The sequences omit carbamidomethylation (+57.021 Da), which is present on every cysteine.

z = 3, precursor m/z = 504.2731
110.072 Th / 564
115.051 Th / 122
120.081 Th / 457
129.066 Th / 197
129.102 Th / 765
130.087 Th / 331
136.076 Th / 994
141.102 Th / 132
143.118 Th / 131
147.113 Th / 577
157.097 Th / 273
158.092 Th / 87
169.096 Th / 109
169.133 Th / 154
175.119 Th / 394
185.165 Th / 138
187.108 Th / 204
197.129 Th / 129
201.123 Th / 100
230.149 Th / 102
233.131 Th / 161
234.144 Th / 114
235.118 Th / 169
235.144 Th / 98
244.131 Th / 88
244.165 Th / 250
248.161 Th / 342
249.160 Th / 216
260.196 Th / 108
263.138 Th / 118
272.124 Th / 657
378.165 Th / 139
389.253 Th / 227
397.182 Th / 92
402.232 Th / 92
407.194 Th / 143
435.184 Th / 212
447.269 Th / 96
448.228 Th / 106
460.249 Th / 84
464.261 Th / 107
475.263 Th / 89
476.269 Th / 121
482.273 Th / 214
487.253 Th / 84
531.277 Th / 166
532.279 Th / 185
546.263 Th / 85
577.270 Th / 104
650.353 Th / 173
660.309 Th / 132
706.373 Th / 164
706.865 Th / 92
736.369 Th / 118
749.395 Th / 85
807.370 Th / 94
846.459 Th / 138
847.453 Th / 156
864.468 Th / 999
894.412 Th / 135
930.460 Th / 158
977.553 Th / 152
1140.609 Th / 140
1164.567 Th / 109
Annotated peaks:
- 147.113: y1
- 248.161: y2
- 482.273: y4
- 864.468: y7
- 977.553: y8
- 1140.609: y9
- 706.373: y12^2
- 157.097: b2
- 272.124: b3
- 130.087: y1-17
- 230.149: y2-18
- 464.261: y4-18
- 846.459: y7-18
- 129.102: a2
- 244.131: a3
- 235.118: int PH
- 235.144: int VY-28
- 263.138: int VY
- 378.165: int DVY
- 110.072: imm(H)
- 136.076: imm(Y)
Peptide: VGDVYIPREPHTK
ID confidence: 99%
PTMs: none
Molecular formula: C68H107N19O20
Theoretical neutral mass: 1509.7940 Da
Share of listed intensity explained: 53%
Bonds covered: 9 of 12
Taxon: Homo sapiens
Order not shown by the fragments: P7-E9, P10-H11

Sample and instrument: Material from Homo sapiens was analysed. Experimental condition: material: cell line; strain: JHOS4. The sample was digested using trypsin. Peptides were fragmented with HCD.